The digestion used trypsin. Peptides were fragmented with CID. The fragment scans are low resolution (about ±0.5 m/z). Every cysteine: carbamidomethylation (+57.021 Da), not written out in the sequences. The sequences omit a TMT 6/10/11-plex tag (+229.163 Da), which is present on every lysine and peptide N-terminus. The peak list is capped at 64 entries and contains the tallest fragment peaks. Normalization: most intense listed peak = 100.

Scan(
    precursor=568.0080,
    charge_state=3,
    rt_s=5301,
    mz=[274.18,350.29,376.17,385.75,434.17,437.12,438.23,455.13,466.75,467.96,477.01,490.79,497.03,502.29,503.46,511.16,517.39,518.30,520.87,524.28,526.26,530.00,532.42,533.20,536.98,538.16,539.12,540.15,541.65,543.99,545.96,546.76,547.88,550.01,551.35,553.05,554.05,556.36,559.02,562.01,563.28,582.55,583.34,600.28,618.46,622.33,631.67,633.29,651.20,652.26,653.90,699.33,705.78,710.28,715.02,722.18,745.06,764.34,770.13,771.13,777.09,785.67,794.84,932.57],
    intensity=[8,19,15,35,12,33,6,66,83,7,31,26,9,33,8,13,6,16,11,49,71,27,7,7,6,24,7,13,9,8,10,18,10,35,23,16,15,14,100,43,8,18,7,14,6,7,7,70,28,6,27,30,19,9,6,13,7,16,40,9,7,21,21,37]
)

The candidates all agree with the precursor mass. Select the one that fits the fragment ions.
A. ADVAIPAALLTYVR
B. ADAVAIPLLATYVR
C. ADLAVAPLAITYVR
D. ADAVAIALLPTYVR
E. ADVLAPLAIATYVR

C, namely ADLAVAPLAITYVR. Counting the matched b and y ions gives 8 for A, 8 for B, 12 for C, 7 for D and 6 for E.

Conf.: confident, 99%
What each peak is: 274.18 = y2 | 434.17 = b7 2+ | 437.12 = y3 | 438.23 = y3 isotope | 466.75 = y8 2+ | 490.79 = b8 2+ | 502.29 = y9 2+ | 511.16 = b3-H2O | 517.39 = b9-H2O 2+ | 526.26 = b9 2+ | 538.16 = y4 | 539.12 = y4 isotope | 562.01 = p-H2O 3+ | 600.28 = b4 | 633.29 = b11 2+ | 651.20 = y5 | 652.26 = y5 isotope | 699.33 = b5 | 705.78 = b12-H2O 2+ | 715.02 = b12 2+ | 722.18 = y6 | 764.34 = b13 2+ | 932.57 = y8